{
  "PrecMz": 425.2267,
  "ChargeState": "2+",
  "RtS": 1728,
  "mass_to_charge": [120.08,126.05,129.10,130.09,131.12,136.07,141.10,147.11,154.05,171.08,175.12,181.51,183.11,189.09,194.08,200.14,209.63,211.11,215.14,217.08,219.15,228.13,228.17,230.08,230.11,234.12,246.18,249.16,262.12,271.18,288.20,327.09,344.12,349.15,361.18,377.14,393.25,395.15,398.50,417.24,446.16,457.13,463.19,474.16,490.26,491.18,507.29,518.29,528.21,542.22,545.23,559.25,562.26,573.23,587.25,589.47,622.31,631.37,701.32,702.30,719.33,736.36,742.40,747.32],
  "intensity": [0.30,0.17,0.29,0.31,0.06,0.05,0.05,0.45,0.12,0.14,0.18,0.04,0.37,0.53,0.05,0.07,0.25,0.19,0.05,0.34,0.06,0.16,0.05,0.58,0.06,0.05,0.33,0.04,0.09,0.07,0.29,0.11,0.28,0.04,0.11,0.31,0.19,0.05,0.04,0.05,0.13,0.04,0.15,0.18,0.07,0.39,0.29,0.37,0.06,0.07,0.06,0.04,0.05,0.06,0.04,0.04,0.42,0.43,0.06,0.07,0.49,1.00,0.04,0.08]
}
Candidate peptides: {"LNDNFVK": "99%"}
Modified residues: none
Molecular formula: C38H60N10O12
Precursor mass error: -0.4 ppm
Matched intensity: 49%
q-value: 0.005
Neutral mass: 848.439 Da
Termini: one end was not made by the enzyme
Residues whose order the peaks leave open: none
Matched peaks: {"y6": 736.36, "y6-NH3": 719.33, "y1": 147.11, "y5": 622.31, "internal NDNF": 491.18, "y2": 246.18, "internal DNF": 377.14, "y1-NH3": 130.09, "Imm-F": 120.08, "y4": 507.29, "y1-H2O": 129.10, "internal NDN": 344.12, "b2-NH3": 211.11, "y3": 393.25, "b2": 228.13, "internal NFV": 361.18, "y4-NH3": 490.26, "a2": 200.14, "y2-H2O": 228.17}

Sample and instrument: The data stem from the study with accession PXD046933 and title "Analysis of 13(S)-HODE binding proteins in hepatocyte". Organism of origin: Mus musculus. Sample conditions: material: primary hepatocyte lysate; treatment: biotin control bait; extract: streptavidin pull-down, eluted with 13(S)-HODE. The enzyme used for digestion was trypsin. Spectra were acquired on Q Exactive HF-X.